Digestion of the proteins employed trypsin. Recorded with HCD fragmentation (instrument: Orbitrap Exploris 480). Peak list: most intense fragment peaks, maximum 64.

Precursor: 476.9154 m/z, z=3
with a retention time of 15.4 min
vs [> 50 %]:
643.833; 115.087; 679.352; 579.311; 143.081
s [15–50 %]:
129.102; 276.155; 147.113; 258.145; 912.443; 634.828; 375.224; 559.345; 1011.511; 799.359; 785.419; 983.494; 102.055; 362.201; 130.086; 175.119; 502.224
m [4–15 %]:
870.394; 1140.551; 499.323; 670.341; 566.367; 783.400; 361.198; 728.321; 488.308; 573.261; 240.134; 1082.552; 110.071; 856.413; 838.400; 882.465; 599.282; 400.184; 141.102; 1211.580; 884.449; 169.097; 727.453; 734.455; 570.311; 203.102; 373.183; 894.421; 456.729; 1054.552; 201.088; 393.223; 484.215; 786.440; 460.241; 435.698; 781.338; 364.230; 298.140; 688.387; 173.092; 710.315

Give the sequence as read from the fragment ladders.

Precursor record: m/z 476.9154 | charge 3+ | neutral mass 1427.724 Da.

Stepping through the y ions from the C-terminus, beginning from water plus a proton (19.018):
y1 147.113: +128.095 = K
y2 276.155: +129.042 = E
y3 375.224: +99.069 = V
y4 488.308: +113.084 = L/I
y5 559.345: +71.037 = A
y6 688.387: +129.042 = E
Between the last y ion and the whole peptide (MH+): 740.34 = a stretch that the mass alone does not identify

b-ion series, N-terminus onward, starting at 1.007 (a proton):
b2 143.081: +142.074 = a gap consistent with A + A
b? 870.394: +727.313 = a stretch that the mass alone does not identify

Across the two ladders, b 143.081 to the complement of y 688.387: 598.27 = a stretch that the mass alone does not identify

What the steps support is {142.074}{598.27}EALVEK; they leave the rest open. Read L as L or I.

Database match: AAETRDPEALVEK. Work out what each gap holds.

142.074 = AA (calculated 142.074)
598.27 = ETRDP (calculated 598.271)
Calculated mass 1427.726 Da; observed 1427.724 Da.

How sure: 0.99
Fragment ions:
- 102.055: imm. E
- 115.087: a2
- 129.102: y1-H2O
- 130.086: y1-NH3
- 143.081: b2
- 147.113: y1
- 173.092: internal AE-CO
- 201.088: internal AE
- 258.145: y2-H2O
- 276.155: y2
- 298.140: internal PEA
- 373.183: internal TRD
- 375.224: y3
- 393.223: y7^2
- 435.698: b8^2
- 488.308: y4
- 502.224: internal ETRD
- 559.345: y5
- 570.311: y10-H2O^2
- 579.311: y10^2
- 634.828: y11-H2O^2
- 643.833: y11^2
- 670.341: y12-H2O^2
- 679.352: y12^2
- 688.387: y6
- 870.394: b8
- 882.465: y8-H2O